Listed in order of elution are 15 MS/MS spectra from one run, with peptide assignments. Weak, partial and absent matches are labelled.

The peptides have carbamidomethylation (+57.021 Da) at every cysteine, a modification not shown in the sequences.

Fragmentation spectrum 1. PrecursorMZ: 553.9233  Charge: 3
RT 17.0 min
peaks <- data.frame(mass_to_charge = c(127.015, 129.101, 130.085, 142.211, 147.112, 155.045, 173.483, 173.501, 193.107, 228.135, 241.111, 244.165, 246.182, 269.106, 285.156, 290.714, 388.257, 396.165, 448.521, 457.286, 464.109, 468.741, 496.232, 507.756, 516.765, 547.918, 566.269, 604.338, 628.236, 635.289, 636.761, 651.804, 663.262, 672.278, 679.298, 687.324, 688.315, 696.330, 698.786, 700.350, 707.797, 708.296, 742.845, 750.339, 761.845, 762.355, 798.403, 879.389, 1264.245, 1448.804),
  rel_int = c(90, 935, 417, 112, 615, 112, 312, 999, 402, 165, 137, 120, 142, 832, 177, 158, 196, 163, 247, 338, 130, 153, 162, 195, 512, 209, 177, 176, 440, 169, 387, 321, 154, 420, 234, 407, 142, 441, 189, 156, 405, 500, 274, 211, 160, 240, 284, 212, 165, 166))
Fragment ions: 129.10 [y1-H2O] | 130.09 [y1-NH3] | 147.11 [y1] | 241.11 [a2] | 246.18 [y2] | 269.11 [b2] | 388.26 [y4] | 507.76 [y10-H2O^2+] | 516.77 [y10^2+] | 547.92 [p-H2O^3+] | 604.34 [y6] | 628.24 [b5] | 636.76 [b11^2+] | 663.26 [b12-H2O^2+] | 672.28 [b12^2+] | 687.32 [y13-H2O^2+] | 696.33 [y13^2+] | 698.79 [b13-H2O^2+] | 707.80 [b13^2+] | 708.30 [b13^2+ M+1] | 761.85 [y14^2+] | 798.40 [y8]
Sequence: HMTEEPHGHTDAAVK
Confidence: firm, 99%
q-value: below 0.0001
Order not shown by the fragments: T3-E5, P6-H7, G8-H9, T10-D11

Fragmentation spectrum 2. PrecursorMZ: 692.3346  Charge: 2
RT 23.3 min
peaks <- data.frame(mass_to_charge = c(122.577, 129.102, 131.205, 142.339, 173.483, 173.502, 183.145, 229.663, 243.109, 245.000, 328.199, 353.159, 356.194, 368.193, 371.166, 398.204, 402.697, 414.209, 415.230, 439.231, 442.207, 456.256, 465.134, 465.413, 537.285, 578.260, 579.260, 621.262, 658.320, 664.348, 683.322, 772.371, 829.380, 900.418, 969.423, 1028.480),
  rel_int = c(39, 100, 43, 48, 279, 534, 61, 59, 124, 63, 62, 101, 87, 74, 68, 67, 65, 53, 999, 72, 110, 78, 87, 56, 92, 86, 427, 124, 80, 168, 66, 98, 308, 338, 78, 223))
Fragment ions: 129.10 [y1-H2O] | 371.17 [b4-NH3] | 398.20 [y4-NH3] | 415.23 [y4] | 683.32 [p-H2O^2+] | 969.42 [b9]
Sequence: RSGSHLSEDNGPK
Confidence: tentative, 60%

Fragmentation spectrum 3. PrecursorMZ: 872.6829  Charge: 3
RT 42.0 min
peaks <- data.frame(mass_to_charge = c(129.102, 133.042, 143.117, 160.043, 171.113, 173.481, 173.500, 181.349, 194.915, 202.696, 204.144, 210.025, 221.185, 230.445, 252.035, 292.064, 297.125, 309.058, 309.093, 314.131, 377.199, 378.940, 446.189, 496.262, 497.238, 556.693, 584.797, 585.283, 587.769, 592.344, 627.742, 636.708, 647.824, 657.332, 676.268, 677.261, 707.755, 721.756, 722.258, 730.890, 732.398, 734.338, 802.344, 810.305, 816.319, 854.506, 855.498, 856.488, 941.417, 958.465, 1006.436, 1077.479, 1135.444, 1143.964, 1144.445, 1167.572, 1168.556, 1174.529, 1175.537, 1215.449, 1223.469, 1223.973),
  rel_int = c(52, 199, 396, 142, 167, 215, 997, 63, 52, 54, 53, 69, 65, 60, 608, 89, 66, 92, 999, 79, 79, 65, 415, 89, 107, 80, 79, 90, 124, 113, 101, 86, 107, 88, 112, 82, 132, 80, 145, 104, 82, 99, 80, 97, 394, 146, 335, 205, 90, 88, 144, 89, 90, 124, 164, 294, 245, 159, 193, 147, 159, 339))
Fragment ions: 129.10 [y1-H2O] | 133.04 [imm C(cam)] | 143.12 [a2] | 171.11 [b2] | 377.20 [y3] | 497.24 [y4-NH3] | 587.77 [y10^2+] | 721.76 [b11^2+] | 802.34 [y6] | 816.32 [y13^2+] | 941.42 [y15^2+] | 1006.44 [y8] | 1077.48 [y9] | 1174.53 [y10] | 1175.54 [y10 M+1] | 1223.47 [y19^2+] | 1223.97 [y19^2+ M+1]
Sequence: AVCCEDHIHCCPAGFQCHTEK
Confidence: good, 90%
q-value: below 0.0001
Source protein: Progranulin (Grn, P28798)
Location: 310-330
Order not shown by the fragments: A1-V2, C3-D6, H7-I8, H9-C11, G14-F15, Q16-H18, T19-K21

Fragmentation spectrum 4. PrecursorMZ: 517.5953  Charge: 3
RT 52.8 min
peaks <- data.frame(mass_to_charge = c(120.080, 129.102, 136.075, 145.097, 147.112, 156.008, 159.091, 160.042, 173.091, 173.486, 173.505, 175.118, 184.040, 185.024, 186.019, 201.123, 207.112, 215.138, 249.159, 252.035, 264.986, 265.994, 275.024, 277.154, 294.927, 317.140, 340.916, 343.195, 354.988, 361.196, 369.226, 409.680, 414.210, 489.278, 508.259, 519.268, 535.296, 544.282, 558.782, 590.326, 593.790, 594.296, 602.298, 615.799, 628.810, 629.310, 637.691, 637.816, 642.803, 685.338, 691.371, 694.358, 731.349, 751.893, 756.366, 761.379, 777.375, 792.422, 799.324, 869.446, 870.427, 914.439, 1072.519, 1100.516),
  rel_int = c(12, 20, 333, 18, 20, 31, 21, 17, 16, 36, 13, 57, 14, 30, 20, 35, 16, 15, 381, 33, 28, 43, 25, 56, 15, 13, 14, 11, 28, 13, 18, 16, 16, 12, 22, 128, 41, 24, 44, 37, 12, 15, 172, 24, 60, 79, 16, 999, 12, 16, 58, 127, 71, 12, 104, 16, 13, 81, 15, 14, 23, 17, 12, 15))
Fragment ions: 136.08 [imm Y] | 159.09 [imm W] | 175.12 [y1] | 249.16 [a2] | 277.15 [b2] | 361.20 [y2] | 508.26 [y8^2+] | 519.27 [y4] | 558.78 [y9^2+] | 593.79 [y10-NH3^2+] | 594.30 [y10-NH3^2+ M+1] | 602.30 [y10^2+] | 628.81 [y11-H2O^2+] | 629.31 [y11-H2O^2+ M+1] | 637.82 [y11^2+] | 694.36 [y12^2+] | 731.35 [y6] | 869.45 [y7-H2O] | 870.43 [y7-NH3]
Sequence: YIASTQRPDGTWR
Confidence: firm, 99%
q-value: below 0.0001
Source protein: Partner of Y14 and mago (Pym1, Q8CHP5)
Location: 15-27
Order not shown by the fragments: Q6-R7, P8-D9, G10-T11

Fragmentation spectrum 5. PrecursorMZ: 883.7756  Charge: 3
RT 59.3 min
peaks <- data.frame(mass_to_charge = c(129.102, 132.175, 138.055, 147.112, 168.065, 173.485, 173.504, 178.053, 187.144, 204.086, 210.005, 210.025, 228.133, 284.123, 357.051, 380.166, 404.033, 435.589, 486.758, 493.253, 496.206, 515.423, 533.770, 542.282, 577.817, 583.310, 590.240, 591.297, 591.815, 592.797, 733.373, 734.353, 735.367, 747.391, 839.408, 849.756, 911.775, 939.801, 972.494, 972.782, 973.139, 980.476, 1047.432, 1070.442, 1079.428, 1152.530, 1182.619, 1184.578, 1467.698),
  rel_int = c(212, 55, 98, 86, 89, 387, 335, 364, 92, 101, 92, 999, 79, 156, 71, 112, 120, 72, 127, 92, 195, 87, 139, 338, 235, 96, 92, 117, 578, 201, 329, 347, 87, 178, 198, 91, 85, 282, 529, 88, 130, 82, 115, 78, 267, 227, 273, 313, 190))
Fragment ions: 129.10 [y1-H2O] | 147.11 [y1] | 228.13 [QV internal] | 284.12 [PGE internal] | 486.76 [y9^2+] | 496.21 [PGEPD internal] | 533.77 [b9-NH3^2+] | 542.28 [b9^2+] | 583.31 [b10-NH3^2+] | 591.30 [y5] | 591.82 [b10^2+] | 592.80 [y11^2+] | 733.37 [b13^2+] | 734.35 [y14^2+] | 747.39 [y7] | 839.41 [b15^2+] | 972.49 [y9] | 980.48 [b18^2+] | 1182.62 [b10] | 1184.58 [y11] | 1467.70 [y14]
Sequence: KLEGNRQEQVPGEPDPQGVSEVEK
Confidence: good, 90%
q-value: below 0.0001
Source protein: Opioid growth factor receptor (Ogfr, Q99PG2)
Location: 369-392
Order not shown by the fragments: K1-Q9, P11-E13, P14-D15, P16-Q17, S20-E23

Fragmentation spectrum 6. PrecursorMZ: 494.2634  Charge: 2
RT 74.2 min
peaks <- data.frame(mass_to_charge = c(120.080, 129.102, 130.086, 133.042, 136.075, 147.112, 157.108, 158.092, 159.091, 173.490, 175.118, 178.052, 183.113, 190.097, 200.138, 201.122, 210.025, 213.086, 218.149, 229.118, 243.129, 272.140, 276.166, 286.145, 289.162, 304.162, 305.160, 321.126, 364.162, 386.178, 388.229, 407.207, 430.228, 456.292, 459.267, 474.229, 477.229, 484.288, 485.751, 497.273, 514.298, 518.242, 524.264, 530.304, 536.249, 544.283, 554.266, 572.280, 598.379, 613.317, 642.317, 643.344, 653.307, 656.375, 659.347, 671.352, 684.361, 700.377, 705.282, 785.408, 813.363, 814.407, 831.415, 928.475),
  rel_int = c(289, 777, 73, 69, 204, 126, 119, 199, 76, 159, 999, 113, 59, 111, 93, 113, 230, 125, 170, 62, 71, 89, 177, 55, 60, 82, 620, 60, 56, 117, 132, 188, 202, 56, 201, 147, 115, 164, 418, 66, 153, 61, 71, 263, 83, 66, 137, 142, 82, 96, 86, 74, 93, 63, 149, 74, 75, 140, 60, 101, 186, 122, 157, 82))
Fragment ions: 157.11 [y1-H2O] | 158.09 [y1-NH3] | 159.09 [imm W] | 175.12 [y1] | 286.15 [b4^2+] | 304.16 [y2] | 407.21 [b6^2+] | 474.23 [b3] | 485.75 [p-NH3^2+] | 497.27 [y4-NH3] | 514.30 [y4] | 684.36 [b5] | 700.38 [y5] | 831.42 [y6]
Sequence: RMWPLER
Confidence: firm, 99%
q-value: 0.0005
Source protein: NADH dehydrogenase [ubiquinone] 1 beta subcomplex subunit 6 (Ndufb6, Q3UIU2)
Location: 39-45
Order not shown by the fragments: none

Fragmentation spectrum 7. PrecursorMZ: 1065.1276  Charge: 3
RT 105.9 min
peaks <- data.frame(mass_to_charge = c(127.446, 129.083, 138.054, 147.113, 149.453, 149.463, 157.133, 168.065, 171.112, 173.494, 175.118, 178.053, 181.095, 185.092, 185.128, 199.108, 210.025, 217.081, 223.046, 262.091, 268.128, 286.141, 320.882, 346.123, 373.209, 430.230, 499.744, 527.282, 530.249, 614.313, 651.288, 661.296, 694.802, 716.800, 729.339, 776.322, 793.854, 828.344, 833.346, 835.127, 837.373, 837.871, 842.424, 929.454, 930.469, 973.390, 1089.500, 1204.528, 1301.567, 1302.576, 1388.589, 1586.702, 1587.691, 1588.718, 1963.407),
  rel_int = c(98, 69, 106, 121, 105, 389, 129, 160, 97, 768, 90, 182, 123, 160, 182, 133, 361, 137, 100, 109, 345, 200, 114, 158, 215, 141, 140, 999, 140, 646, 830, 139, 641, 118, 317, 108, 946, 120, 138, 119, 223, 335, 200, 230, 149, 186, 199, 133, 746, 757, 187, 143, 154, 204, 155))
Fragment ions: 147.11 [y1] | 157.13 [a2] | 171.11 [PT-CO internal] | 181.10 [PT-H2O internal] | 185.09 [SP internal] | 185.13 [b2] | 199.11 [PT internal] | 217.08 [SE internal] | 268.13 [SPT-H2O internal] | 286.14 [SPT internal] | 346.12 [SEE internal] | 373.21 [y3] | 430.23 [y4] | 527.28 [y5] | 530.25 [b5] | 614.31 [y6] | 651.29 [y12^2+] | 661.30 [b6] | 694.80 [y13^2+] | 729.34 [y7] | 793.85 [y15^2+] | 833.35 [b8] | 837.37 [y16^2+] | 837.87 [y16^2+ M+1] | 842.42 [y8] | 929.45 [y9] | 1089.50 [y10] | 1204.53 [y11] | 1301.57 [y12] | 1302.58 [y12 M+1] | 1388.59 [y13] | 1586.70 [y15]
Sequence: ALSEEMGDTLEEGSASPTSPDCSLDSPGPEK
Confidence: firm, 99%
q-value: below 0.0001
Source protein: SAM and SH3 domain-containing protein 3 (Sash3, Q8K352)
Location: 95-125
Order not shown by the fragments: A1-L2, S3-E5, G7-D8, T9-A15, P17-T18, P29-E30

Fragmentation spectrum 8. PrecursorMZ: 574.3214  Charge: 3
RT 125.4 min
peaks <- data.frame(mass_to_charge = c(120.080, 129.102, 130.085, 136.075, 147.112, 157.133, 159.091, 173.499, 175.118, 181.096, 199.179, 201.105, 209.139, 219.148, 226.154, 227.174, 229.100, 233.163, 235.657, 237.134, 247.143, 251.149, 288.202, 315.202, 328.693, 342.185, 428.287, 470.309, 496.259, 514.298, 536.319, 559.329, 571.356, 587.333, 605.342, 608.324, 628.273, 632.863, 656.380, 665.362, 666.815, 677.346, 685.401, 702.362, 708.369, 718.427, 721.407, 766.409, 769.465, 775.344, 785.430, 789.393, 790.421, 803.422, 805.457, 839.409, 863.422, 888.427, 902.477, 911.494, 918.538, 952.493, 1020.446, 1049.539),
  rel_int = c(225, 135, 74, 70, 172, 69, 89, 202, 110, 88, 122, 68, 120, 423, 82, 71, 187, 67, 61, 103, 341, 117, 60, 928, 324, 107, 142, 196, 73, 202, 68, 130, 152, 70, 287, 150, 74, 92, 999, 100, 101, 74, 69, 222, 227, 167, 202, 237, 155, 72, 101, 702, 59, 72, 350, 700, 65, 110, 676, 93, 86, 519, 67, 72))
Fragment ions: 129.10 [y1-H2O] | 130.09 [y1-NH3] | 147.11 [y1] | 315.20 [y3] | 328.69 [y6^2+] | 342.19 [LPM internal] | 428.29 [y4] | 496.26 [PPGMI internal] | 559.33 [y5] | 608.32 [PKPPGM internal] | 632.86 [y12^2+] | 656.38 [y6] | 708.37 [b8] | 769.47 [y7] | 839.41 [b9] | 952.49 [b10]
Sequence: GSSPKPPGMILPMIPAK
Confidence: firm, 99%
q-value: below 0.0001
Source protein: SH3 and PX domain-containing protein 2B (Sh3pxd2b, A2AAY5)
Location: 549-565
Order not shown by the fragments: G1-K5, P6-G8, P15-A16

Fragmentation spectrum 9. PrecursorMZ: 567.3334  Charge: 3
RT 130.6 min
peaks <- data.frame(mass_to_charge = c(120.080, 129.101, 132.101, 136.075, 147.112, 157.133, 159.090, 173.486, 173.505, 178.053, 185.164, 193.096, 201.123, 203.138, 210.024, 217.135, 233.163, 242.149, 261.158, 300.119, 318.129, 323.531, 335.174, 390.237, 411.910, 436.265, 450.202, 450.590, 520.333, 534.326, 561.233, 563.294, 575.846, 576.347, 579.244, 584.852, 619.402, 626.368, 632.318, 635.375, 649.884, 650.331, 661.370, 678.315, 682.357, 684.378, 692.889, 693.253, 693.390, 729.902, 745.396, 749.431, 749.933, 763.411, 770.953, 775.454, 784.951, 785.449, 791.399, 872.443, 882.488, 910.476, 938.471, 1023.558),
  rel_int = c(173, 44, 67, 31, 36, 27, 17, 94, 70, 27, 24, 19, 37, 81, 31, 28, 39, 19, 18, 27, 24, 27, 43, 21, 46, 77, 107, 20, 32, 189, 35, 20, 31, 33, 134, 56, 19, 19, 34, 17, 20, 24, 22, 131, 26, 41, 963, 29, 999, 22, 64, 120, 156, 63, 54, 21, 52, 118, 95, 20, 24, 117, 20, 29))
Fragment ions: 132.10 [y1] | 203.14 [y2] | 300.12 [TTD-H2O internal] | 318.13 [TTD internal] | 436.27 [b8^2+] | 534.33 [b10^2+] | 575.85 [b11-H2O^2+] | 576.35 [b11-H2O^2+ M+1] | 584.85 [b11^2+] | 626.37 [b12-H2O^2+] | 635.38 [b12^2+] | 684.38 [b13-NH3^2+] | 692.89 [b13^2+] | 693.39 [b13^2+ M+1] | 749.43 [b14^2+] | 749.93 [b14^2+ M+1] | 784.95 [b15^2+]
Sequence: RRPPGPPLPVTTDLAL
Confidence: good, 90%
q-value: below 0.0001
Source protein: Formin-like protein 1 (Fmnl1, Q9JL26)
Location: 1079-1094
Order not shown by the fragments: R1-L8, P9-V10

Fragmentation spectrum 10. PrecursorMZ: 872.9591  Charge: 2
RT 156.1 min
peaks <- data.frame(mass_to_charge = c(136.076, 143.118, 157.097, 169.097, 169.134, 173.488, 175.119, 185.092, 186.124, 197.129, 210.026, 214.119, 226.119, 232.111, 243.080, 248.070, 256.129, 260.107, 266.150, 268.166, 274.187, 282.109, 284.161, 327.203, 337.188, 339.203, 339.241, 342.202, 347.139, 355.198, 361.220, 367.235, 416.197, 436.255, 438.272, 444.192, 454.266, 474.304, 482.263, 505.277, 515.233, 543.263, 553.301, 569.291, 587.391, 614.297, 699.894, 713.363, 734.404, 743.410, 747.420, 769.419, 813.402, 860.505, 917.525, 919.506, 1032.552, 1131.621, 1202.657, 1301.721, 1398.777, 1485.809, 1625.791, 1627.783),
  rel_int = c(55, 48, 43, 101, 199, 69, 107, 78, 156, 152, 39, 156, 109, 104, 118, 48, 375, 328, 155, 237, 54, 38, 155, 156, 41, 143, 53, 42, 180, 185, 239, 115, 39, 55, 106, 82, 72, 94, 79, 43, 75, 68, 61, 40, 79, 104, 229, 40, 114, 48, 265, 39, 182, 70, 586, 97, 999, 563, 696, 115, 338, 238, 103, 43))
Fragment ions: 157.10 [SP-CO internal] | 169.13 [PV-CO internal] | 175.12 [y1] | 185.09 [SP internal] | 197.13 [PV internal] | 232.11 [a2] | 248.07 [CS internal] | 260.11 [b2] | 266.15 [SPV-H2O internal] | 268.17 [PVA internal] | 274.19 [y2] | 284.16 [SPV internal] | 347.14 [b3] | 355.20 [SPVA internal] | 361.22 [y3] | 367.24 [PVAV internal] | 416.20 [a4] | 444.19 [b4] | 474.30 [y4] | 482.26 [PVAVD internal] | 543.26 [b5] | 587.39 [y5] | 614.30 [b6] | 699.89 [y13^2+] | 713.36 [b7] | 734.40 [y14-H2O^2+] | 743.41 [y14^2+] | 747.42 [y6] | 860.51 [y7] | 917.53 [y8] | 1032.55 [y9] | 1131.62 [y10] | 1202.66 [y11] | 1301.72 [y12] | 1398.78 [y13] | 1485.81 [y14]
Sequence: VCSPVAVDGLCLLSVR
Confidence: firm, 99%
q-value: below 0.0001
Source protein: Transmembrane glycoprotein NMB (Gpnmb, Q99P91)
Location: 444-459
Order not shown by the fragments: V1-C2

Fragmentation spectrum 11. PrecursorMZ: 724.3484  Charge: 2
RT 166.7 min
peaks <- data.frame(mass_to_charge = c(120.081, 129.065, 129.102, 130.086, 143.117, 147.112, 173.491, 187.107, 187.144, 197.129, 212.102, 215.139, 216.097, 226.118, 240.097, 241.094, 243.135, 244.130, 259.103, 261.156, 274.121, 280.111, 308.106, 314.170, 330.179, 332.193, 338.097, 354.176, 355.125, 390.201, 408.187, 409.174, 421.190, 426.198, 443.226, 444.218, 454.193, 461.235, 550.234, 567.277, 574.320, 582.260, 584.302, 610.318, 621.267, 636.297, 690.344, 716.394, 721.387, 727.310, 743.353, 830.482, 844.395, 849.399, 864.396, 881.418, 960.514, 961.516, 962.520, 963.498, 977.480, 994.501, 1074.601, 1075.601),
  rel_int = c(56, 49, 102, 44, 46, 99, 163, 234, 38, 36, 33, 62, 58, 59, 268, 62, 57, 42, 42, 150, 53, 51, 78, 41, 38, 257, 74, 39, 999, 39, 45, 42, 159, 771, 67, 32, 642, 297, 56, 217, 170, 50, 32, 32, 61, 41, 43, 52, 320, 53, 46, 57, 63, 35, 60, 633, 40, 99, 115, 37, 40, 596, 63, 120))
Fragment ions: 120.08 [imm F] | 129.10 [y1-H2O] | 130.09 [y1-NH3] | 147.11 [y1] | 212.10 [a2] | 215.14 [LE-CO internal] | 240.10 [b2] | 243.14 [LE internal] | 244.13 [y2-NH3] | 261.16 [y2] | 274.12 [LC internal] | 280.11 [CF-CO internal] | 308.11 [CF internal] | 314.17 [LEA internal] | 332.19 [y3] | 338.10 [b3-NH3] | 355.13 [b3] | 390.20 [FLE internal] | 421.19 [LCF internal] | 426.20 [a4] | 443.23 [y4-H2O] | 454.19 [b4] | 461.24 [y4] | 550.23 [CFLE internal] | 567.28 [b5] | 574.32 [y5] | 721.39 [y6] | 727.31 [b6] | 864.40 [y7-NH3] | 881.42 [y7] | 977.48 [y8-NH3] | 994.50 [y8]
Sequence: (pyro)-QQDVLCFLEANK
Confidence: firm, 99%
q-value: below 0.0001
Source protein: Adapter Sh3bgrl (Sh3bgrl, Q9JJU8)
Location: 20-31
Order not shown by the fragments: Q1-Q2

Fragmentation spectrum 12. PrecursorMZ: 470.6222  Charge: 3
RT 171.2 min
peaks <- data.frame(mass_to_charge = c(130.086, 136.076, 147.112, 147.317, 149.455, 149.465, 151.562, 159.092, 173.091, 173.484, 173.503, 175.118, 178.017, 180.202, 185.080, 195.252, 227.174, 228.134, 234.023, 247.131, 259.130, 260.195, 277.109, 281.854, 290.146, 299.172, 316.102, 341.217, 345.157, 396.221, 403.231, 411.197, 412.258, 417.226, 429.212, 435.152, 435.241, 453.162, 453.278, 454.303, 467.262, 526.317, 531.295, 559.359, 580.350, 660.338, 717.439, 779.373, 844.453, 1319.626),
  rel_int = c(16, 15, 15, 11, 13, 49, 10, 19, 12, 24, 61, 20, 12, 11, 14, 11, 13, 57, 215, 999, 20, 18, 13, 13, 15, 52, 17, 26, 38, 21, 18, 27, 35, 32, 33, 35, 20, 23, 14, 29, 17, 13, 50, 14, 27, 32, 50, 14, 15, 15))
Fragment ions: 130.09 [y1-NH3] | 147.11 [y1] | 159.09 [imm W] | 228.13 [b2] | 260.20 [y2] | 299.17 [b3] | 412.26 [b4] | 559.36 [y4] | 580.35 [b6] | 717.44 [y6]
Sequence: VQAIPAISAWILK
Confidence: good, 90%
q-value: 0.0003
Source protein: Hematopoietic prostaglandin D synthase (Hpgds, Q9JHF7)
Location: 181-193
Order not shown by the fragments: V1-Q2, P5-A6, S8-A9, W10-I11
Likely also present: LNIIIIAEGAIDR [z=3] - 175.12 [y1] | 290.15 [y2] | 341.22 [b3] | 403.23 [y3] | 454.30 [b4] | 844.45 [y8]

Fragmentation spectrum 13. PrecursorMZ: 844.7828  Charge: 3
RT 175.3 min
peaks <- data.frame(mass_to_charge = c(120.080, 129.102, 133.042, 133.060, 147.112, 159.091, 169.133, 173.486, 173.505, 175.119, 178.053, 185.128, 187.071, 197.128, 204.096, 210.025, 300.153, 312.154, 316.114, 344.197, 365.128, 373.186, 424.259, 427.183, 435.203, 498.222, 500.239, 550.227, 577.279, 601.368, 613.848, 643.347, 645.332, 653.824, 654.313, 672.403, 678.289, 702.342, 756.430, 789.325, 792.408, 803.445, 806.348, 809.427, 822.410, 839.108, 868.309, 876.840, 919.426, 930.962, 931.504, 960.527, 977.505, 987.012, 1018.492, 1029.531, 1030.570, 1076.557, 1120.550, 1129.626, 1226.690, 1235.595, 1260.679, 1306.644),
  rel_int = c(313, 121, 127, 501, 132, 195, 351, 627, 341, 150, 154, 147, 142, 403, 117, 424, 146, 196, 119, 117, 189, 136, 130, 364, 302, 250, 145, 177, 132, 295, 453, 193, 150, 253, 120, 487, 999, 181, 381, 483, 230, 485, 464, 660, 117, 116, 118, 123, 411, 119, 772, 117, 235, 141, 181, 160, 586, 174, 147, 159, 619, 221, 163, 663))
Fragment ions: 175.12 [y1] | 312.15 [PVD internal] | 424.26 [PVVQ internal] | 427.18 [PVDD internal] | 498.22 [PVDDA internal] | 601.37 [y5] | 613.85 [y11^2+] | 653.82 [b12^2+] | 672.40 [y6] | 702.34 [b13^2+] | 792.41 [b7-NH3] | 803.45 [y7] | 809.43 [b7] | 839.11 [p-NH3^3+] | 930.96 [b17^2+] | 931.50 [y8] | 1030.57 [y9] | 1129.63 [y10] | 1226.69 [y11] | 1235.60 [b11] | 1306.64 [b12]
Sequence: ENQRPLAPVDDAPVVQMAAEILR
Confidence: good, 90%
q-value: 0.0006
Source protein: Transforming acidic coiled-coil-containing protein 3 (Tacc3, Q9JJ11)
Location: 95-117
Order not shown by the fragments: E1-A7, P8-D11, A19-L22

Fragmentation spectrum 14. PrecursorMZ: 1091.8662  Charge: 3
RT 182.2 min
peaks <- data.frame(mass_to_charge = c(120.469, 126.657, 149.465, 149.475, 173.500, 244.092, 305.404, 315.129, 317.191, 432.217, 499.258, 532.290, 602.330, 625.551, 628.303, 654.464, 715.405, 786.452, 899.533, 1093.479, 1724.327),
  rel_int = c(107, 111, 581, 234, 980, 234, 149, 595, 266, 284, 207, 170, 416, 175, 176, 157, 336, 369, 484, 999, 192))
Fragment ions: 244.09 [b2] | 315.13 [b3] | 317.19 [y3] | 432.22 [y4] | 499.26 [b5] | 602.33 [y6] | 628.30 [b6] | 715.41 [y7] | 786.45 [y8] | 899.53 [y9]
Sequence: DQALAEQCLSALTQCAASGDGNILALAVDAAR
Confidence: good, 90%
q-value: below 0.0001
Source protein: Methylmalonyl-CoA mutase, mitochondrial (Mmut, P16332)
Location: 524-555
Order not shown by the fragments: D1-Q2, L4-A5, Q7-I23, A27-V28, A30-R32

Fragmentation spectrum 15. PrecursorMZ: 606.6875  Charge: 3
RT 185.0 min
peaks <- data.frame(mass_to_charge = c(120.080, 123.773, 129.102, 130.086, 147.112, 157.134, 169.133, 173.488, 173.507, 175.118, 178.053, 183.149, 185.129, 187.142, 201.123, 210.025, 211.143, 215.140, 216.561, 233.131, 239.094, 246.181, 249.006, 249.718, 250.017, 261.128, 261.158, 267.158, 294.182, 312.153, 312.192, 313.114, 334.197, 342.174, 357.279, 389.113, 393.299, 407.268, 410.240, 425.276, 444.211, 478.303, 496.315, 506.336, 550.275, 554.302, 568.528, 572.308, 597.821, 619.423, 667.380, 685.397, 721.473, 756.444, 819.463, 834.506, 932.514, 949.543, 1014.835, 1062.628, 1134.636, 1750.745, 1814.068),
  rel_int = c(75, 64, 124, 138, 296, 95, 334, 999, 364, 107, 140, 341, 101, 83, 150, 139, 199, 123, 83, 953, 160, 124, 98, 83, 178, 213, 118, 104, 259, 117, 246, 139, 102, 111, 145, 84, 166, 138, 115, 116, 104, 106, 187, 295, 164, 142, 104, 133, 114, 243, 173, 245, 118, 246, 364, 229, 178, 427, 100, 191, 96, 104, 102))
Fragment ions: 120.08 [imm F] | 129.10 [y1-H2O] | 130.09 [y1-NH3] | 147.11 [y1] | 233.13 [a2] | 246.18 [y2] | 261.13 [b2] | 294.18 [b3-CH4SO] | 312.19 [PIT internal] | 407.27 [b4-CH4SO] | 425.28 [IPIT internal] | 444.21 [LDNT internal] | 496.32 [PITLA internal] | 506.34 [y4] | 554.30 [b5-H2O] | 572.31 [b5] | 619.42 [y5] | 667.38 [b6-H2O] | 685.40 [b6] | 756.44 [b7] | 834.51 [y7] | 932.51 [y8-NH3] | 949.54 [y8] | 1062.63 [y9]
Sequence: M(ox)IPITLALDNTLFLVK
Confidence: firm, 99%
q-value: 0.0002
Source protein: Aminopeptidase N (Anpep, P97449)
Location: 672-687
Order not shown by the fragments: M1-I2, P3-T5, N10-T11, F13-L14

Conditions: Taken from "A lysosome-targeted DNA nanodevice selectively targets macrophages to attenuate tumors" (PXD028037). The analysed material came from Mus musculus. The peptides result from digestion with trypsin. Peptides were fragmented with HCD and the spectra were recorded on Orbitrap Fusion Lumos.